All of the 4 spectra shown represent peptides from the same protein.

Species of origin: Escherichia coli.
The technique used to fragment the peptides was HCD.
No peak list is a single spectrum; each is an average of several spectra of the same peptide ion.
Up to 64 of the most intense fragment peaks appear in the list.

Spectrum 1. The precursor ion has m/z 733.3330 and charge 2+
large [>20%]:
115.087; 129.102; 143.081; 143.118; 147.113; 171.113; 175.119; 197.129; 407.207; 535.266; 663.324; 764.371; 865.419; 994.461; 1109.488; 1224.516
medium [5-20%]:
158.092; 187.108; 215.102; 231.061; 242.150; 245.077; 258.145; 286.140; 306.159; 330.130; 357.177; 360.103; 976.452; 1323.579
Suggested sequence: AAVDDETTQQTMR
Chance of being right: 99%
Explained peaks: [(175.119, "y1"), (306.159, "y2"), (407.207, "y3"), (535.266, "y4"), (663.324, "y5"), (764.371, "y6"), (865.419, "y7"), (994.461, "y8"), (1109.488, "y9"), (1224.516, "y10"), (1323.579, "y11"), (143.081, "b2"), (242.150, "b3"), (357.177, "b4"), (158.092, "y1-NH3"), (976.452, "y8-H2O"), (115.087, "a2"), (143.118, "internal-AV-CO"), (171.113, "internal-AV"), (187.108, "internal-VD-CO"), (215.102, "internal-VD"), (231.061, "internal-DD"), (245.077, "internal-DE"), (286.140, "internal-AVD"), (330.130, "internal-VDD"), (360.103, "internal-DDE")]

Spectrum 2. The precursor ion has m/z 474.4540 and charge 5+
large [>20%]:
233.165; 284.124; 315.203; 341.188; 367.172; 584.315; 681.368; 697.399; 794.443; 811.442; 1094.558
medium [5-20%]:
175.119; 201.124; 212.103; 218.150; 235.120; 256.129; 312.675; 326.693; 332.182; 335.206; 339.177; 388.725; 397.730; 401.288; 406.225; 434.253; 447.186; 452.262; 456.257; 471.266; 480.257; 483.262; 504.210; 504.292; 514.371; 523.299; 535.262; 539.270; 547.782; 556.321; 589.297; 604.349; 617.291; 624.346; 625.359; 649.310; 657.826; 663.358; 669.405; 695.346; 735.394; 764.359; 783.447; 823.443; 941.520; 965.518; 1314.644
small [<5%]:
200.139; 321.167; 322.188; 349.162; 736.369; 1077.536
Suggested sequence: ALRDQLNPGEYGLFLGTAHPAK
Chance of being right: 99%
Explained peaks: [(218.150, "y2"), (315.203, "y3"), (452.262, "y4"), (523.299, "y5"), (624.346, "y6"), (312.675, "y6^2"), (681.368, "y7"), (341.188, "y7^2"), (397.730, "y8^2"), (941.520, "y9"), (471.266, "y9^2"), (556.321, "y11^2"), (456.257, "b4"), (584.315, "b5"), (697.399, "b6"), (811.442, "b7"), (406.225, "b7^2"), (965.518, "b9"), (483.262, "b9^2"), (1094.558, "b10"), (547.782, "b10^2"), (1314.644, "b12"), (657.826, "b12^2"), (200.139, "y2-H2O"), (201.124, "y2-NH3"), (434.253, "y4-H2O"), (663.358, "y7-H2O"), (332.182, "y7-H2O^2"), (388.725, "y8-H2O^2"), (1077.536, "b10-NH3"), (539.270, "b10-NH3^2"), (649.310, "b12-NH3^2"), (669.405, "a6"), (783.447, "a7"), (212.103, "internal-NP"), (235.120, "internal-HP"), (284.124, "internal-PGE"), (367.172, "internal-GTAH"), (447.186, "internal-PGEY"), (504.210, "internal-PGEYG"), (617.291, "internal-PGEYGL"), (625.359, "y6 isotope")]

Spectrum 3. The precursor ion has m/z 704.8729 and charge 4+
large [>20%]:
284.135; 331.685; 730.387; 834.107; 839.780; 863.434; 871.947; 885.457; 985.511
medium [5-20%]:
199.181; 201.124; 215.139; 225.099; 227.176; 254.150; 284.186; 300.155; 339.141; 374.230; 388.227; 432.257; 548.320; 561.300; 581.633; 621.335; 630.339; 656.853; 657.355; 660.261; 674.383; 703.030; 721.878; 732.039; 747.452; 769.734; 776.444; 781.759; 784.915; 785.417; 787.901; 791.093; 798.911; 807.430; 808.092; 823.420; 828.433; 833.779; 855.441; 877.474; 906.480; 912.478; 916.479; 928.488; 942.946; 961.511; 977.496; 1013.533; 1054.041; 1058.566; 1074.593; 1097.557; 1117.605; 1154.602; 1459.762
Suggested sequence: ADLPLLSHNLPADFAALRKLMMNHQ
Chance of being right: 99%
Explained peaks: [(284.135, "y2"), (660.261, "y5"), (621.335, "y10^2"), (656.853, "y11^2"), (1459.762, "y12"), (730.387, "y12^2"), (787.901, "y13^2"), (823.420, "y14^2"), (871.947, "y15^2"), (581.633, "y15^3"), (928.488, "y16^2"), (985.511, "y17^2"), (1054.041, "y18^2"), (703.030, "y18^3"), (1097.557, "y19^2"), (732.039, "y19^3"), (769.734, "y20^3"), (807.430, "y21^3"), (839.780, "y22^3"), (877.474, "y23^3"), (300.155, "b3"), (961.511, "b9"), (1074.593, "b10"), (721.878, "y12-NH3^2"), (863.434, "y15-NH3^2"), (199.181, "internal-LL-CO"), (201.124, "internal-LS"), (225.099, "internal-SH"), (227.176, "internal-LL"), (339.141, "internal-SHN"), (548.320, "internal-PLLSH"), (657.355, "y11^2 isotope")]

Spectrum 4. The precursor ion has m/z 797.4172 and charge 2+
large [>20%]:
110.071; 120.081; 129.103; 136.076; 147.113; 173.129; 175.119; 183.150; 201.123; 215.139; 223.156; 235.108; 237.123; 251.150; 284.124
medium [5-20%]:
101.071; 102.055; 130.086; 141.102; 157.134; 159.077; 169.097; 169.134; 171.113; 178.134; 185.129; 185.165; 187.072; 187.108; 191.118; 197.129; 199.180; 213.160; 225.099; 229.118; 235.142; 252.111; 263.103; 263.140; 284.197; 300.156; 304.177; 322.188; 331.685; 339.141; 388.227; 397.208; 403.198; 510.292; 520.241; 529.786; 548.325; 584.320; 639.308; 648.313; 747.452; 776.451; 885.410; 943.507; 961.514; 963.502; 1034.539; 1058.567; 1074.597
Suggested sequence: ADLPLLSHNLPADFA
Chance of being right: 99%
Explained peaks: [(237.123, "y2"), (520.241, "y5"), (187.072, "b2"), (300.156, "b3"), (397.208, "b4"), (510.292, "b5"), (961.514, "b9"), (1074.597, "b10"), (943.507, "b9-H2O"), (159.077, "a2"), (284.124, "internal-PAD"), (339.141, "internal-SHN"), (548.325, "internal-PLLSH"), (110.071, "imm. H"), (120.081, "imm. F")]

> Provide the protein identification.
Threonine synthase (thrC, P00934).

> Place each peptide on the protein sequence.
AAVDDETTQQTMR (329-341), ALRDQLNPGEYGLFLGTAHPAK (360-381), ADLPLLSHNLPADFA (404-418), ADLPLLSHNLPADFAALRKLMMNHQ (404-428).

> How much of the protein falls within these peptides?
Covered: 60 of 428 residues = 14%.